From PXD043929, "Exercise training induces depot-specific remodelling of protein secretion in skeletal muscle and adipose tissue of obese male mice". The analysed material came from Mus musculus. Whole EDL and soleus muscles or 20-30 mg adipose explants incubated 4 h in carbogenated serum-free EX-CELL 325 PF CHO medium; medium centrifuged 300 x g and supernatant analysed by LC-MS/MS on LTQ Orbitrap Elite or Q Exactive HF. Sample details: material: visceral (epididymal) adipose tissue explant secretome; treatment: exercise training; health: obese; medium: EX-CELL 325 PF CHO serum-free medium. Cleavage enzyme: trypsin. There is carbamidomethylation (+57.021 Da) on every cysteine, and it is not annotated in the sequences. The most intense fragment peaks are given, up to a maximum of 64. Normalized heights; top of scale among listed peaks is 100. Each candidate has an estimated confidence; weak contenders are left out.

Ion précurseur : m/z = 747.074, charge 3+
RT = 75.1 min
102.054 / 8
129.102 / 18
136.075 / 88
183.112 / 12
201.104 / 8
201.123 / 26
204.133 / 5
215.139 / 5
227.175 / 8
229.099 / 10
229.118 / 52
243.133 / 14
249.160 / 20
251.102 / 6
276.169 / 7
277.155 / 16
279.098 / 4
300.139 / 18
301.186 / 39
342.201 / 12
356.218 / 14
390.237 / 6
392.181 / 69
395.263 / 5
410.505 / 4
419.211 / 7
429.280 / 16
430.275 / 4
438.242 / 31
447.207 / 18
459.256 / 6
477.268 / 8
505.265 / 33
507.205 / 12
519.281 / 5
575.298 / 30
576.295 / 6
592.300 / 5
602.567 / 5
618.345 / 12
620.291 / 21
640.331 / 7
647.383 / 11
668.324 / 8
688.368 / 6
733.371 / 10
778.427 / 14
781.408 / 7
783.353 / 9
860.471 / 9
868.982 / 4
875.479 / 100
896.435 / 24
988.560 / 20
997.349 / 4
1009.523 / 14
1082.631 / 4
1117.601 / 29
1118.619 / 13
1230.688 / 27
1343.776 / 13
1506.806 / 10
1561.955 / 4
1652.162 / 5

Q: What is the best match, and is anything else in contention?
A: LDYIDLYIIELPMAFKPGK
Match probability: 99%
Could also be: nothing close

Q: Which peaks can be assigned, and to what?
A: 875.48: y8+ | 136.08: immonium Y | 392.18: b3+ | 229.12: b2+ | 301.19: y3+ | 505.27: b4+ | 438.24: y8++ | 575.30: int. PMAFK | 1117.60: y10+ | 1230.69: y11+ | 201.12: a2+ | 896.44: b7+ | 620.29: b5+ | 988.56: y9+ | 249.16: int. YI-CO | 300.14: int. PMA | 447.21: int. PMAF | 129.10: y1-H2O+ | 429.28: y4+ | 277.16: int. YI | 243.13: int. IE | 356.22: int. IIE | 1009.52: b8+ | 778.43: y7+ | 1343.78: y12+ | 507.21: int. DYID | 342.20: int. IDL | 647.38: y6+ | 733.37: b6+ | 229.10: int. PM | 477.27: a4+ | 227.18: int. II | 102.05: immonium E | 201.10: int. PM-CO | 276.17: int. FK | 251.10: int. DY-CO | 390.24: int. LYI | 519.28: int. YIIE | 592.30: a5+ | 215.14: int. IE-CO | 204.13: y2+ | 279.10: int. DY

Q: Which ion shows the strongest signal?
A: m/z 875.479 is labelled y8+, which refers to the last 8 residues (PMAFKPGK), charge 1+.

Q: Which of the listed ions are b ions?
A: b2, b3, b4, b5, b6, b7 and b8.